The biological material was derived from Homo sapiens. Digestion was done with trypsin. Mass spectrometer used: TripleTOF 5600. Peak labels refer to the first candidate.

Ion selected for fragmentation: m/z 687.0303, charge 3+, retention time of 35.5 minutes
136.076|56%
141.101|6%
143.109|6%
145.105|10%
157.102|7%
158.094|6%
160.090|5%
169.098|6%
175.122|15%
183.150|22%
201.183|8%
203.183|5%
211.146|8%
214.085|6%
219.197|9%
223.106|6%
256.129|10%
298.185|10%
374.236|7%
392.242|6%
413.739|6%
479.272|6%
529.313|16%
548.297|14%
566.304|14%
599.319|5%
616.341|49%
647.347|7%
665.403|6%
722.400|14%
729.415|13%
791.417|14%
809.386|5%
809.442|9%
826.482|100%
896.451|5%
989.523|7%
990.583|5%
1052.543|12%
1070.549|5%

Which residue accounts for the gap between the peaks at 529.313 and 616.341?
Difference 87.028, in line with serine (S) (residue mass 87.032).

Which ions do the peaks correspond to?
y8 at 826.482, Imm-Y at 136.076, y6 at 616.341, y5 at 529.313, y1 at 175.122, b5 at 722.400, b3 at 566.304, b3-H2O at 548.297, b6-H2O at 791.417, y7 at 729.415, internal SPA at 256.129, b6 at 809.442, y9 at 989.523, internal PA-CO at 141.101, y8^2 at 413.739, y1-NH3 at 158.094, b1 at 392.242, b2 at 479.272, internal PA at 169.098, b7 at 896.451, y6-NH3 at 599.319

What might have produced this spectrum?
{"[iTRAQ8plex]-SSSVGSSSSYPISPAVSR": "90%"}

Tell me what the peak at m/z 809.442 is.
It is b6 at m/z 809.442: the first 6 residues (SSSVGS), charge 1+.

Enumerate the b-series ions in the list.
b1, b2, b3, b5, b6 and b7.

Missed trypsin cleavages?
Missed sites: 0.

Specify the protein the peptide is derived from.
Plectin (PLEC, Q15149), residues 4384 to 4401.